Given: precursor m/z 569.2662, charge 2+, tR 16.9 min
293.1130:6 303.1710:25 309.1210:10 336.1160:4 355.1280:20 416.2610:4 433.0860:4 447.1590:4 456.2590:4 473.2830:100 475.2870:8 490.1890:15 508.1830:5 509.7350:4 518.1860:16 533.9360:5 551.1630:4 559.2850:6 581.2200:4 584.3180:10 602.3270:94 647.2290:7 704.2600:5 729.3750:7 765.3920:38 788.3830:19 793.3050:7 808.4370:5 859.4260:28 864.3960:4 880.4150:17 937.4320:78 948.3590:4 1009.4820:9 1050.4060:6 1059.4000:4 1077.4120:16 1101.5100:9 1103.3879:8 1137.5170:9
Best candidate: EAGDYEGLQR
Confidence in the match: almost certain
Close rivals: none in contention
Precursor mass error: +7.1 ppm | Intensity explained: 65% | Cleavages seen: 6 of 9 | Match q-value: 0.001 | From protein: Small ribosomal subunit protein uS14 (rpsN, A5FN08) | Residues whose order the peaks leave open: E1-A2, L8-R10
Ion assignments:
416.26  y3
473.28  y4
602.33  y5
765.39  y6
880.42  y7
937.43  y8
456.26  y4-NH3
584.32  y5-H2O
355.13  b4-H2O
518.19  b5-H2O
647.23  b6-H2O
704.26  b7-H2O
1137.52  parent
293.11  int. YE
336.12  int. GDY

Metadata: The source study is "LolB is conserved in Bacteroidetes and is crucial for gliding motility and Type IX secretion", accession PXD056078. The specimen is from Flavobacterium johnsoniae. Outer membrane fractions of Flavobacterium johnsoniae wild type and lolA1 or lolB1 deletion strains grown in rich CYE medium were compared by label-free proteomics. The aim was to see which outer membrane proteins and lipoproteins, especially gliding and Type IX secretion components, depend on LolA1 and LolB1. Membranes pelleted by ultracentrifugation, inner membrane solubilized with N-lauroylsarcosine; FASP trypsin digestion; nanoElute2 60 min gradient, C18 25 cm column; timsTOF Pro PASEF; PEAKS label-free quantification. Cleavage enzyme: trypsin. Spectrometer: timsTOF Pro.